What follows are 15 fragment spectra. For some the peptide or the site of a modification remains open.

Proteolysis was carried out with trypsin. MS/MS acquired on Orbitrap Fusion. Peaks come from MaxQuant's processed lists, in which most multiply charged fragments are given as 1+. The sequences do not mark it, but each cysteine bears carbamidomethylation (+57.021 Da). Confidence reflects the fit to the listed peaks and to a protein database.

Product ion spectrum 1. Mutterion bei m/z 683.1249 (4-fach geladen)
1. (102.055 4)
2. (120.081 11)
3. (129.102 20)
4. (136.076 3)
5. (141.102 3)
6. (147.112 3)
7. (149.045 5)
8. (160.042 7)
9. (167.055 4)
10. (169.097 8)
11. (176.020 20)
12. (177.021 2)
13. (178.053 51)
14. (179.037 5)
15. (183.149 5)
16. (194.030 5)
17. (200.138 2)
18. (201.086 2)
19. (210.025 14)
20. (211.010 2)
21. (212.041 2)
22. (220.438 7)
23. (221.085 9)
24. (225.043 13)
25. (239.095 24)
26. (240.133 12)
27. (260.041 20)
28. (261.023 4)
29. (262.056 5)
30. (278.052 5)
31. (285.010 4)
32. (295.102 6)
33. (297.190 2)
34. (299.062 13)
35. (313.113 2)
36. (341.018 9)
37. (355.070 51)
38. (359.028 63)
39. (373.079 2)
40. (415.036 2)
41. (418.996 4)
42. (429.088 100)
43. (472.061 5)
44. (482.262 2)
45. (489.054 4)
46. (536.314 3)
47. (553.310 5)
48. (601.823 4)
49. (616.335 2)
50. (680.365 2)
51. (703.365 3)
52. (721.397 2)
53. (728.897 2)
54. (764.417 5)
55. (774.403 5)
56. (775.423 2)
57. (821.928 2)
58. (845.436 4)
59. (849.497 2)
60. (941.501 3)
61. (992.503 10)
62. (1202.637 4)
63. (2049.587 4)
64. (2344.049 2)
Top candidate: KNAPAAPAKPAAPAAEAPIFAAGDRVEK
Conf.: strong, 90%
Formula: C122H197N35O36; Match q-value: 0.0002
Peaks accounted for: {"y1-H2O": 129.102, "immonium F": 120.081, "y9": 992.503, "b17++": 764.417, "b6": 553.310, "y7": 774.403, "y8": 845.436, "y11++": 601.823, "immonium E": 102.055, "y11": 1202.637, "y6": 703.365, "y1": 147.112, "b9": 849.497, "b8": 721.397, "b16++": 728.897, "b5": 482.262}

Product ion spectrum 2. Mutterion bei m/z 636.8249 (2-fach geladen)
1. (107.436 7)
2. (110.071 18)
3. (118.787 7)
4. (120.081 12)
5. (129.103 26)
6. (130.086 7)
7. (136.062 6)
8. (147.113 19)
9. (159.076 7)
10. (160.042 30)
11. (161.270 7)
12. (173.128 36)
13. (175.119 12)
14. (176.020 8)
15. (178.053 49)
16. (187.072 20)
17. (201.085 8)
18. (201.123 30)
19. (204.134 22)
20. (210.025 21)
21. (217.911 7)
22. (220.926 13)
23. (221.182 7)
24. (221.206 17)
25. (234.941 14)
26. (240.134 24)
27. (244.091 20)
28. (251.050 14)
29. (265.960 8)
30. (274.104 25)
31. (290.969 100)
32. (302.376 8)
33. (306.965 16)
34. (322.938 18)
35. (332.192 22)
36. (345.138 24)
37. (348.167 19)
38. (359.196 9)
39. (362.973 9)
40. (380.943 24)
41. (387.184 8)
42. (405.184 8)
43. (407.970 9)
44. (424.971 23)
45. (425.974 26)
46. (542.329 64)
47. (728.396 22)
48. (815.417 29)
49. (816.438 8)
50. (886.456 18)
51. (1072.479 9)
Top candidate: LSGEASGEPLQGK
Conf.: very strong, 99%
Formula: C53H89N15O21; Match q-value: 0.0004
Peaks accounted for: {"y5": 542.329, "a2": 173.128, "b2": 201.123, "y8": 815.417, "y1-H2O": 129.103, "internal SGE": 274.104, "internal SGEA": 345.138, "b3-H2O": 240.134, "y2": 204.134, "y7": 728.396, "y3": 332.192, "y1": 147.113, "y9": 886.456, "b4": 387.184, "y1-NH3": 130.086}

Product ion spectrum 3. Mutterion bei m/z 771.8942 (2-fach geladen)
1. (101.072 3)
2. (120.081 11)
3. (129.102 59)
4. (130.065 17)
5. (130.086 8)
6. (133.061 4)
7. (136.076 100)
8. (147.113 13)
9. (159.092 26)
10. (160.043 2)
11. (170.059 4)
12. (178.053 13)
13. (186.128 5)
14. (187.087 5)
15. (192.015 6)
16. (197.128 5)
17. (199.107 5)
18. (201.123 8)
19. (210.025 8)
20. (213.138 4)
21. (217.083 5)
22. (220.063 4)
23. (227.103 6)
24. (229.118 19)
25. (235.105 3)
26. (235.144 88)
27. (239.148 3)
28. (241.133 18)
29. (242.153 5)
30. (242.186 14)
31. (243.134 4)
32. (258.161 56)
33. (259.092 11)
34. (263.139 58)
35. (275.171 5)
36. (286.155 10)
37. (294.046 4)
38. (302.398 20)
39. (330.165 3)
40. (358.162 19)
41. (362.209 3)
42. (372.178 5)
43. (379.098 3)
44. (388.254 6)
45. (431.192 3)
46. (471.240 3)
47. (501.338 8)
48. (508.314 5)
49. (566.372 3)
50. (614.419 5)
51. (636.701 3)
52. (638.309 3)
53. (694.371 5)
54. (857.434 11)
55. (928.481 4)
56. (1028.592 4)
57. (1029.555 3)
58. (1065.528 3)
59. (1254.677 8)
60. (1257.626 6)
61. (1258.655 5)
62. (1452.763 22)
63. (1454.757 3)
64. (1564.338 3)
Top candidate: WVSELAYADFITK
Conf.: very strong, 99%
Formula: C74H107N15O21; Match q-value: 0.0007
Peaks accounted for: {"immonium Y": 136.076, "y1-H2O": 129.102, "a2": 258.161, "immonium W": 159.092, "y1": 147.113, "y7": 857.434, "immonium F": 120.081, "b2": 286.155, "y1-NH3": 130.086, "y11": 1257.626, "y6": 694.371, "y4": 508.314, "y8": 928.481, "internal FIT": 362.209, "internal SEL": 330.165}

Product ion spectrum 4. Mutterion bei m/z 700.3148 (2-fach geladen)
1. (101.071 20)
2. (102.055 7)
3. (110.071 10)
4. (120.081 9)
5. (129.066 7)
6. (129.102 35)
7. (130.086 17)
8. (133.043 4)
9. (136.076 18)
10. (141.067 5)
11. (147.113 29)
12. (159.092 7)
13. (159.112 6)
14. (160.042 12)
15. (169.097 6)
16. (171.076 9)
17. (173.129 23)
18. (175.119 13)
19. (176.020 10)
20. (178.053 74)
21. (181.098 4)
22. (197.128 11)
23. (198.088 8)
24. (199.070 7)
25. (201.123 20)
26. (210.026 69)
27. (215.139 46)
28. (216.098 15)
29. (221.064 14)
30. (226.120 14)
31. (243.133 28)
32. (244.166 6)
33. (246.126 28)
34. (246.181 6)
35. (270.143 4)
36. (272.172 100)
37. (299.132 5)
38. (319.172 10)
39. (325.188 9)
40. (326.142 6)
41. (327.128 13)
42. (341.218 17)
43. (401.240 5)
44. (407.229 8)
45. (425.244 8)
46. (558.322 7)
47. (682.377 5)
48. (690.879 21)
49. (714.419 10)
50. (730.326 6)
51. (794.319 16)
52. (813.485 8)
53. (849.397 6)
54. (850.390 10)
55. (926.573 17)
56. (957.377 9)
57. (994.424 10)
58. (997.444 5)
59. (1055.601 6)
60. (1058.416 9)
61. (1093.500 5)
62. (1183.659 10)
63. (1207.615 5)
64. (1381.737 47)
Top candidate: ELVTYM(ox)MEDPR
Conf.: weak, 50%
Competing matches: ELVTYMM(ox)EDPR [weak, 50%]
Same sequence; the site is what is uncertain.
Peaks accounted for, taking the likeliest candidate: {"y2": 272.172, "a2": 215.139, "b2": 243.133, "immonium Y": 136.076, "y6": 794.319, "y1": 175.119, "y8-CH4SO": 994.424, "y7": 957.377, "y8": 1058.416, "b4-H2O": 425.244, "a1": 102.055, "y9-CH4SO": 1093.500}

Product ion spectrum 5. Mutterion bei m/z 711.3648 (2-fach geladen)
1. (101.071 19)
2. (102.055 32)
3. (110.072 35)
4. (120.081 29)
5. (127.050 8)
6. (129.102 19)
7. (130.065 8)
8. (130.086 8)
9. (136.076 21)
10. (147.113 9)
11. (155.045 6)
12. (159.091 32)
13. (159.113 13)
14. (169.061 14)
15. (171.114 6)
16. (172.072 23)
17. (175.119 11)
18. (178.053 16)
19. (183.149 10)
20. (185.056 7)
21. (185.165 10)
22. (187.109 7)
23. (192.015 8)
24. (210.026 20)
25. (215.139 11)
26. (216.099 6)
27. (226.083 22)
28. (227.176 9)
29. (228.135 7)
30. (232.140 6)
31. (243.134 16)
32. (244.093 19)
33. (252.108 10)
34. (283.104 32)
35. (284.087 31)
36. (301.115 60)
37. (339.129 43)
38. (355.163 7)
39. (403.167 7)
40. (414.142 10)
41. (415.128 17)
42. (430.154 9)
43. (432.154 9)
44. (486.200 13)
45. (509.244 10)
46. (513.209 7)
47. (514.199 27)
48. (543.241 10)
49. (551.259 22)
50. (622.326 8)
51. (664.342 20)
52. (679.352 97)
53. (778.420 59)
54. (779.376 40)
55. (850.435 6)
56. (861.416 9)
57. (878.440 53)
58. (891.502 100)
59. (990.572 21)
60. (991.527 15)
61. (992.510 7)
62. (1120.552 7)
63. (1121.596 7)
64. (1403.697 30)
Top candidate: QGDMVLVGINYGR
Conf.: very strong, 99%
Formula: C61H100N18O19S; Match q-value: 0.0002
Peaks accounted for: {"y8": 891.502, "y6": 679.352, "b3": 301.115, "y7": 778.420, "b3-H2O": 283.104, "b3-NH3": 284.087, "b5-NH3": 514.199, "immonium Y": 136.076, "y9": 990.572, "a1": 101.071, "b4-NH3": 415.128, "b2-NH3": 169.061, "y1": 175.119, "y4": 509.244, "b4-H2O": 414.142, "b4": 432.154, "y5": 622.326, "internal GDMV": 403.167, "internal IN": 228.135, "b5-H2O": 513.209, "y2": 232.140, "internal GI": 171.114}

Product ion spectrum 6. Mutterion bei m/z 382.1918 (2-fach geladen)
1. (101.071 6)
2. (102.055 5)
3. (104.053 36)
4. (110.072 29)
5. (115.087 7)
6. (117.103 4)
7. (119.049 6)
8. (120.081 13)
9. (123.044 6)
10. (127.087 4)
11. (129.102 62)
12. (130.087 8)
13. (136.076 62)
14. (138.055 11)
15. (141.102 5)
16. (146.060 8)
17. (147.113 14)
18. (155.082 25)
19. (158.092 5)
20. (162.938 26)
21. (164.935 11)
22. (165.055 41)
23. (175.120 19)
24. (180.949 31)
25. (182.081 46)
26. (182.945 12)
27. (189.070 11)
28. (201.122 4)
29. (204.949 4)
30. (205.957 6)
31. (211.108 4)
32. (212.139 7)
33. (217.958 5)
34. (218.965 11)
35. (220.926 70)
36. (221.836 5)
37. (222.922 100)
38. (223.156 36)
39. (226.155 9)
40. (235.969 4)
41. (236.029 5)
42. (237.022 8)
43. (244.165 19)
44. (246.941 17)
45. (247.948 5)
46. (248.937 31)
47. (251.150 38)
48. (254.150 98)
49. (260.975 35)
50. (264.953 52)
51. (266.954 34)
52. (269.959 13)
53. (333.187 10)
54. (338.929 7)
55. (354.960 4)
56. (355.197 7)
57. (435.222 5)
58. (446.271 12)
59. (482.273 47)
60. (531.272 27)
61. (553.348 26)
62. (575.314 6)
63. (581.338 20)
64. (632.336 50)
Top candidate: MGELASR
Conf.: strong, 90%
Formula: C30H54N10O11S; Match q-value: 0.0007
Peaks accounted for: {"y6": 632.336, "immonium M": 104.053, "y1": 175.120, "y4": 446.271, "b2": 189.070, "y3": 333.187, "y5": 575.314, "y1-NH3": 158.092, "immonium E": 102.055}

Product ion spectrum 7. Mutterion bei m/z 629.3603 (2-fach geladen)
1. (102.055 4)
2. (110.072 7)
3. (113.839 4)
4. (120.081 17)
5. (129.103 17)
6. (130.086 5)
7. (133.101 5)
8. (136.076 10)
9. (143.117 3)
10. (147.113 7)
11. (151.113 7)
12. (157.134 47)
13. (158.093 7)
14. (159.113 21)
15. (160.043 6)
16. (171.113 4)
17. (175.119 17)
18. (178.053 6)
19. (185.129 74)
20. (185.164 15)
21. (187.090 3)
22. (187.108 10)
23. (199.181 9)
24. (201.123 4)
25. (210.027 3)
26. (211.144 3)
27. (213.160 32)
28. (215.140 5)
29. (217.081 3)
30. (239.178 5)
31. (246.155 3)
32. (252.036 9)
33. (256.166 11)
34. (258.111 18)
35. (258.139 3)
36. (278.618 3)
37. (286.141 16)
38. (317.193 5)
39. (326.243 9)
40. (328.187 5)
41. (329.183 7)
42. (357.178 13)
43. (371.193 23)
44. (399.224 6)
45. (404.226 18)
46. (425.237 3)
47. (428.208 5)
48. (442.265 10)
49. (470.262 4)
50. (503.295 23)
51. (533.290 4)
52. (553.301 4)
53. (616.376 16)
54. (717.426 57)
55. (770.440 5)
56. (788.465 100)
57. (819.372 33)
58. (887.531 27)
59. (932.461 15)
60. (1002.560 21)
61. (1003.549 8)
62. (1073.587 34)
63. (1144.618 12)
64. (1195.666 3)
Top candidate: LAADVATLVSAAR
Conf.: very strong, 99%
Formula: C54H96N16O18; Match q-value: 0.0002
Peaks accounted for: {"y8": 788.465, "b2": 185.129, "y7": 717.426, "a2": 157.134, "y11": 1073.587, "internal LV": 213.160, "y9": 887.531, "y5": 503.295, "b4": 371.193, "internal VS-CO": 159.113, "y10": 1002.560, "internal AAD": 258.111, "y4": 404.226, "y1": 175.119, "internal ADV": 286.141, "y6": 616.376, "internal LV-CO": 185.164, "internal AADV": 357.178, "y12": 1144.618, "b3": 256.166, "internal VS": 187.108, "a5": 442.265, "y1-NH3": 158.093, "internal VSAA": 329.183, "y3": 317.193, "internal TL": 215.140, "b5": 470.262, "internal VA": 171.113, "y2": 246.155, "internal VA-CO": 143.117}

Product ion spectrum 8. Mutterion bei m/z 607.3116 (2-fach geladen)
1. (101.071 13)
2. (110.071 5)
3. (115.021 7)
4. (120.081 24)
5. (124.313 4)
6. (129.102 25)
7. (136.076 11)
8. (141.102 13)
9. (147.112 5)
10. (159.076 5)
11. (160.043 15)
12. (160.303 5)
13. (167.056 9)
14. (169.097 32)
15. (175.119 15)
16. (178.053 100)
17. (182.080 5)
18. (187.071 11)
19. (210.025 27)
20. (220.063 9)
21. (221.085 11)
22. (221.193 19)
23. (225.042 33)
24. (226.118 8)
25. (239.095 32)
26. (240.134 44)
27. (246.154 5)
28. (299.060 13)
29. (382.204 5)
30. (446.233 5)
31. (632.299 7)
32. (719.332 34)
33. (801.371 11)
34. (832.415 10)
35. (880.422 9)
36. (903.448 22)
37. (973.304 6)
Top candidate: AAPAALSADAEAR
Conf.: very strong, 98%
Formula: C50H84N16O19; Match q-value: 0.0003
Peaks accounted for: {"b3": 240.134, "y7": 719.332, "y9": 903.448, "y1": 175.119, "y8": 832.415, "y6": 632.299, "y4": 446.233, "b5": 382.204, "y2": 246.154}

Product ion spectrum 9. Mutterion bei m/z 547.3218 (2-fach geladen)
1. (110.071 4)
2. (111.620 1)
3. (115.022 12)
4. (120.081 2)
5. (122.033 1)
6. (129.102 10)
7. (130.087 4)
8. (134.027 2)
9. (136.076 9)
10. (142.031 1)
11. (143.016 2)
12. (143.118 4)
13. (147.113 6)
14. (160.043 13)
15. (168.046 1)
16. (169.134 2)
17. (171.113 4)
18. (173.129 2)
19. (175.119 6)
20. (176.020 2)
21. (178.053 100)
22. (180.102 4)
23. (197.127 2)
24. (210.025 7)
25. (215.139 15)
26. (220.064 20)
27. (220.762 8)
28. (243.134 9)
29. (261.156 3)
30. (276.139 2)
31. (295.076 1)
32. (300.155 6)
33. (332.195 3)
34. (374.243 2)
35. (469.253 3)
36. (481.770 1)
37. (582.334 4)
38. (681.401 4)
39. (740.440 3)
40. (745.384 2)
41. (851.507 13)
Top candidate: LEGLVLHGQK
Conf.: very strong, 99%
Formula: C49H84N14O14; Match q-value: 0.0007
Peaks accounted for: {"a2": 215.139, "y8": 851.507, "y1-H2O": 129.102, "b2": 243.134, "b3": 300.155, "y1": 147.113, "y6": 681.401, "immonium H": 110.071, "y1-NH3": 130.087, "y5": 582.334, "y3": 332.195, "y4": 469.253, "y9-H2O++": 481.770}

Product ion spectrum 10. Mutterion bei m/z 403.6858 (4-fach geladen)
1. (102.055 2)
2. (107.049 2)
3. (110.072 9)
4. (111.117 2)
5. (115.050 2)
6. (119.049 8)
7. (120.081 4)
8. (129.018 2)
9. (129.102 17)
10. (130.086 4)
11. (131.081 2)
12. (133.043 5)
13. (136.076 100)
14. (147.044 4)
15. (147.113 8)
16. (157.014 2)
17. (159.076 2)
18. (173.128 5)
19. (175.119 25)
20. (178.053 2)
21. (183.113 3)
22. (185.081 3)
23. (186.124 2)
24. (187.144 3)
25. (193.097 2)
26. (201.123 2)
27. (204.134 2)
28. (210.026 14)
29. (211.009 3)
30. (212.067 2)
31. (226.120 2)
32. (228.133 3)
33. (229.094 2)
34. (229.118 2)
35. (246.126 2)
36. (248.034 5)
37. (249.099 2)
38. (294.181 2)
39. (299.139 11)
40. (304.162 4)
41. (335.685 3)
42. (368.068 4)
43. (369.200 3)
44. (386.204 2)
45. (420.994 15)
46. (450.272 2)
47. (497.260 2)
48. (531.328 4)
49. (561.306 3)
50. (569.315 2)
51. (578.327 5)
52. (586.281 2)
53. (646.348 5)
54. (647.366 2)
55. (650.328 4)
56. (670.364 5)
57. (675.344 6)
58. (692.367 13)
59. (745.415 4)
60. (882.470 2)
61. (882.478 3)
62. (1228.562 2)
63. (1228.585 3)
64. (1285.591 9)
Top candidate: YYGGCEHVDKVER
Conf.: very strong, 99%
Formula: C69H102N20O23S; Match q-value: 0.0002
Peaks accounted for: {"immonium Y": 136.076, "y1": 175.119, "a2": 299.139, "immonium H": 110.072, "y11": 1285.591, "y5": 646.348, "immonium C(cam)": 133.043, "y6": 745.415, "y4": 531.328, "y2": 304.162, "y7": 882.478, "y10": 1228.585, "internal VE-CO": 201.123, "immonium E": 102.055, "internal VE": 229.118, "y8-H2O++": 497.260, "y9++": 586.281, "y3-NH3": 386.204, "internal GG": 115.050}

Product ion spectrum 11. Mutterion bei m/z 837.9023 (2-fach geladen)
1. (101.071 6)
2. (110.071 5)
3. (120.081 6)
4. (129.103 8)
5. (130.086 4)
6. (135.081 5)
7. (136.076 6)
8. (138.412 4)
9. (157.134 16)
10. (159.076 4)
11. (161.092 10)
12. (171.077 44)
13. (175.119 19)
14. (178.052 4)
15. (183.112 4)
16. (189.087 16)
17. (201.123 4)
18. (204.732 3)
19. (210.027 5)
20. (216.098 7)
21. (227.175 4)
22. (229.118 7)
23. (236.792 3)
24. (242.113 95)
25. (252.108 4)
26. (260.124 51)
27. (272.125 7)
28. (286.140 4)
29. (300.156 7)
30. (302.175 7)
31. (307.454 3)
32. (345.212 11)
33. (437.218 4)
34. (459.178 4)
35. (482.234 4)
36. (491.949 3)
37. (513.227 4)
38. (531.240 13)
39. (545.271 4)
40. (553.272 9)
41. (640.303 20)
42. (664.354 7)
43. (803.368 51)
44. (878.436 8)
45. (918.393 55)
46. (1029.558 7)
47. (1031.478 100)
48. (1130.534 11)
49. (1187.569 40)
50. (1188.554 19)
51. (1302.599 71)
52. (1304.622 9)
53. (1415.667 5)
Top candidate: TSAIDGVLDYSAGSYR
Conf.: very strong, 99%
Formula: C72H111N19O27; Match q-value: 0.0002
Peaks accounted for: {"y9": 1031.478, "b3-H2O": 242.113, "y12": 1302.599, "y8": 918.393, "b3": 260.124, "y7": 803.368, "b2-H2O": 171.077, "y11": 1187.569, "y6": 640.303, "y1": 175.119, "b2": 189.087, "y10": 1130.534, "a2": 161.092, "y5": 553.272, "internal AID": 300.156, "internal SAG": 216.098, "internal ID": 229.118, "internal DGV": 272.125, "immonium Y": 136.076, "y13": 1415.667, "y4": 482.234, "internal ID-CO": 201.123, "internal SA": 159.076, "internal IDG": 286.140}

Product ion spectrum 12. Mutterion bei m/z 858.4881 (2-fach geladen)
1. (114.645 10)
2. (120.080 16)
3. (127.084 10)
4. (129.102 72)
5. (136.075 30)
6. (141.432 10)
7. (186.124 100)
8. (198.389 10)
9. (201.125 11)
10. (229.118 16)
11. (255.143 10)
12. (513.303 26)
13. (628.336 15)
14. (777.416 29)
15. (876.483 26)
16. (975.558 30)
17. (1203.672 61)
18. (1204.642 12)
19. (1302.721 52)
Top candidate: DLGKVDLVVYSLAAPR
Conf.: strong, 90%
Formula: C78H130N20O23; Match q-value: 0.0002
Peaks accounted for: {"internal GK": 186.124, "y11": 1203.672, "b12": 1302.721, "y9": 975.558, "immonium Y": 136.075, "y7": 777.416, "y8": 876.483, "b5": 513.303, "b2": 229.118, "b6": 628.336, "a2": 201.125, "y2-NH3": 255.143}

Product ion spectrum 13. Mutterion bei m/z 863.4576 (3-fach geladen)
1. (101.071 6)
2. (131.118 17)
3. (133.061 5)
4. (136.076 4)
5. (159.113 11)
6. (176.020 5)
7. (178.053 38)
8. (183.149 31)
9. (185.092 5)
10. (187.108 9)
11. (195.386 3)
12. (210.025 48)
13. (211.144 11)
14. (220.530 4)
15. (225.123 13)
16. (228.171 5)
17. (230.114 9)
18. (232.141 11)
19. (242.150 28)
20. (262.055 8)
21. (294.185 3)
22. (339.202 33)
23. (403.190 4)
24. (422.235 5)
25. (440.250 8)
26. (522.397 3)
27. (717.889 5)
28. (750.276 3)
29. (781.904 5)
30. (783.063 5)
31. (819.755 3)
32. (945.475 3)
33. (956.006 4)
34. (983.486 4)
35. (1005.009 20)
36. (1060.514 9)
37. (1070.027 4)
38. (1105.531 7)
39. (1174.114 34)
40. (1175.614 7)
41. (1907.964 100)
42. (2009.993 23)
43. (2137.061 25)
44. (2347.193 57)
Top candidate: IQPLQTPTFEAANPRPAQPAVEGR
Conf.: strong, 90%
Formula: C114H182N34O35; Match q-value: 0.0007
Peaks accounted for: {"y18": 1907.964, "y22": 2347.193, "y22++": 1174.114, "b3": 339.202, "internal PL-CO": 183.149, "b2": 242.150, "y20": 2137.061, "y19++": 1005.009, "b2-NH3": 225.123, "internal PL": 211.144, "y2": 232.141, "internal QT": 230.114, "y20-NH3++": 1060.514, "internal PLQT": 440.250, "immonium Q": 101.071, "y15++": 781.904, "y18-H2O++": 945.475}

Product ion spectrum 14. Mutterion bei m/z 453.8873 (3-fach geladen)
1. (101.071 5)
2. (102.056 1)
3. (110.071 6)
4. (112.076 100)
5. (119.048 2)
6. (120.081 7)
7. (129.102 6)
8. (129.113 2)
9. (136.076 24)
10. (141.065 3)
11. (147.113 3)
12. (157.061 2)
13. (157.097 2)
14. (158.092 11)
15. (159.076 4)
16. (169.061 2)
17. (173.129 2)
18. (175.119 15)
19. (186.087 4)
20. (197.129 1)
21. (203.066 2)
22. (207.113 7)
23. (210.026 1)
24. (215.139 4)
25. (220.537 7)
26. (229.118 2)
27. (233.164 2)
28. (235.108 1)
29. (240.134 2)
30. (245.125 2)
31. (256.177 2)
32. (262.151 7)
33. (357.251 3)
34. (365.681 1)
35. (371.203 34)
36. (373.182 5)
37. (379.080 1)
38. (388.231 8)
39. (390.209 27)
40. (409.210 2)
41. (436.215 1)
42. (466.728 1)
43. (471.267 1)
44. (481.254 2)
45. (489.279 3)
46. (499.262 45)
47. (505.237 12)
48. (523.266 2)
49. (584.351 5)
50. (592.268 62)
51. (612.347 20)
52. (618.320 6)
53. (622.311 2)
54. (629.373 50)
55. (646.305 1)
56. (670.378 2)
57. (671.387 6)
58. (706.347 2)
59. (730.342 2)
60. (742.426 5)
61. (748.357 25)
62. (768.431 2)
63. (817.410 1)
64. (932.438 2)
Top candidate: NAELDAQEAKDR
Conf.: strong, 90%
Formula: C54H90N18O23; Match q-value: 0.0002
Peaks accounted for: {"y1": 175.119, "a2": 158.092, "y5": 618.320, "immonium Q": 101.071, "b2": 186.087, "y4": 489.279, "y9++": 523.266, "y7++": 409.210, "b2-NH3": 169.061, "immonium R": 129.113, "y8": 932.438, "y4-H2O": 471.267, "immonium E": 102.056, "y7": 817.410, "y8++": 466.728}

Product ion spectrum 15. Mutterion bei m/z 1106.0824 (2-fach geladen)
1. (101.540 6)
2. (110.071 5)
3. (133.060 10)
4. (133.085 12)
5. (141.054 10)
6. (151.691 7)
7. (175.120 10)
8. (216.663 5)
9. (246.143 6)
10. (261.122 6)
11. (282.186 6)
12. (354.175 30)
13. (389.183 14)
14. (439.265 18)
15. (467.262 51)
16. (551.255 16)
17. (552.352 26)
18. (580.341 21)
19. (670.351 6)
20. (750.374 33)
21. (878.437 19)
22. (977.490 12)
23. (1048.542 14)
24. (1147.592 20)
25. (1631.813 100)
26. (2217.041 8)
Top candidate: LPAGGALPSNWVAVQPYESVR
Conf.: strong, 90%
Formula: C101H155N27O29; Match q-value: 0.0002
Peaks accounted for: {"y14": 1631.813, "b6": 467.262, "y6": 750.374, "internal PAGGA": 354.175, "a7": 552.352, "b7": 580.341, "y10": 1147.592, "y7": 878.437, "a6": 439.265, "internal QPY": 389.183, "y9": 1048.542, "y8": 977.490, "y1": 175.120, "b3": 282.186, "internal PY": 261.122}